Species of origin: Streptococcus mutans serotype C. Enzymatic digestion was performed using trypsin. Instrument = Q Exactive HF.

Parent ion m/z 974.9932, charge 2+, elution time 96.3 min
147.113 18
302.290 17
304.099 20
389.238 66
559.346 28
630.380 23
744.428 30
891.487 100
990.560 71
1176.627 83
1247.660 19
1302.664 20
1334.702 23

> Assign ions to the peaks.
ion	m/z
y1	147.113
y3	389.238
y5	559.346
y6	630.380
y7	744.428
y8	891.487
y9	990.560
y10	1176.627
y11	1247.660
y12	1334.702

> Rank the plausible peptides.
IADSNNSAWVFNAGILEK
Assignment confidence: high
Alternative assignments: nothing close

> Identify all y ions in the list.
y1, y3, y5, y6, y7, y8, y9, y10, y11 and y12.

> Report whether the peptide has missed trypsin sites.
No, none.